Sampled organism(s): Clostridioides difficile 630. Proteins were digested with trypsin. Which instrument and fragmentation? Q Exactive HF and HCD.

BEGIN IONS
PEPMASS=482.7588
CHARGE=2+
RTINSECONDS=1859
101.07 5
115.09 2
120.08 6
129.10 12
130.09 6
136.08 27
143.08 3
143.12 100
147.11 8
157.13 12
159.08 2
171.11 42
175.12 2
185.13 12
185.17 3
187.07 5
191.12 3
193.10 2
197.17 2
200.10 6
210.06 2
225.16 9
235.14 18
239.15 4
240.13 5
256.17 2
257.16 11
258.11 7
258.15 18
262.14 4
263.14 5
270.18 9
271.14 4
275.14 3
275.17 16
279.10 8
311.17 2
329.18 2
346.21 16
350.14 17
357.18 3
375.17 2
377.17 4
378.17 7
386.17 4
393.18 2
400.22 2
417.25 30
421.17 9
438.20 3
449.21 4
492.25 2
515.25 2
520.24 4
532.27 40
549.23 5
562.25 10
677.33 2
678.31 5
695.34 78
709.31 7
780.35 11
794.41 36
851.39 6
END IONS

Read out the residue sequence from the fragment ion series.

Given a precursor m/z of 482.7588 and a charge of 2+, the neutral mass equals 963.503 Da.

y ladder, read from the C-terminal end, beginning with water plus a proton (19.018):
y1 147.11: +128.09 = K
y2 275.17: +128.06 = Q
y3 346.21: +71.04 = A
y4 417.25: +71.04 = A
y5 532.27: +115.02 = D
y6 695.34: +163.07 = Y
y7 794.41: +99.07 = V
From the end of the y ladder to the whole peptide (MH+): 170.10 = perhaps A + V, or G + L/I (order unknown)

b series, N-terminal residue first, counted from a proton (1.007):
b2 171.11: +170.10 = perhaps A + V, or G + L/I (order unknown)
b3 270.18: +99.07 = V

The steps fix [170.10 Da]VYDAAQK, where a mass stands for residues that they leave open.

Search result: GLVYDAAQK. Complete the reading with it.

170.10: GL, 170.106 by calculation
Its calculated mass is 963.503 Da, and the precursor gives 963.503.

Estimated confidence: almost certain
Matched peaks: 143.12 a2 | 695.34 y6 | 171.11 b2 | 532.27 y5 | 794.41 y7 | 417.25 y4 | 136.08 Imm-Y | 235.14 int(VY-CO) | 258.15 y2-NH3 | 350.14 int(YDA) | 346.21 y3 | 275.17 y2 | 129.10 y1-H2O | 257.16 y2-H2O | 421.17 int(YDAA) | 270.18 b3 | 279.10 int(YD) | 147.11 y1 | 378.17 int(VYD) | 258.11 int(DAA) | 200.10 int(AQ) | 130.09 y1-NH3 | 101.07 Imm-Q | 187.07 int(DA) | 263.14 int(VY) | 678.31 y6-NH3 | 271.14 int(AAQ) | 386.17 int(DAAQ) | 449.21 int(VYDA) | 143.08 int(AA) | 400.22 y4-NH3 | 515.25 y5-NH3 | 329.18 y3-NH3 | 115.09 int(AA-CO) | 159.08 int(DA-CO) | 677.33 y6-H2O